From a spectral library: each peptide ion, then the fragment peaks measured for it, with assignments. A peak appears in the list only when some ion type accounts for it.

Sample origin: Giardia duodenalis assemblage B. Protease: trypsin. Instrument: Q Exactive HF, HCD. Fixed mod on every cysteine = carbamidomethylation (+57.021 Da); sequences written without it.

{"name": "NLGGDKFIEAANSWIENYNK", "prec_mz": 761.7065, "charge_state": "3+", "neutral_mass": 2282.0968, "productMz": [159.091, 186.087, 200.139, 202.083, 211.107, 228.134, 243.134, 244.129, 246.124, 261.156, 272.177, 274.118, 278.112, 300.171, 357.175, 358.172, 424.220, 538.260, 649.290, 659.318, 667.302, 714.351, 732.377, 763.352, 780.387, 845.448, 966.465, 974.486, 1028.493, 1045.535, 1053.499, 1116.576, 1150.506, 1167.542, 1221.545, 1230.601, 1238.578, 1299.619, 1317.625, 1438.648, 1551.736], "rel_int": [42, 6, 100, 8, 4, 40, 8, 9, 7, 26, 5, 9, 4, 4, 7, 4, 12, 24, 10, 5, 42, 6, 18, 5, 60, 11, 21, 15, 5, 13, 22, 15, 10, 17, 5, 5, 6, 5, 6, 6, 5], "assignment": ["Imm-W", "int(AN)", "a2", "int(NS)", "b2-NH3", "b2", "int(IE)", "y2-NH3", "int(SW-CO)", "y2", "int(WI-CO)", "int(SW)", "int(NY)", "int(WI)", "int(IEN)", "b7-NH3 2+", "y3", "y4", "y5-H2O", "b13 2+", "y5", "b7-H2O", "b7", "y6-NH3", "y6", "b8", "y7", "b9", "y18 2+", "b10", "y8", "b11", "y9-NH3", "y9", "y10-NH3", "b12", "y10", "b13-H2O", "b13", "y12", "y13"]}
Confidence: very high, 99%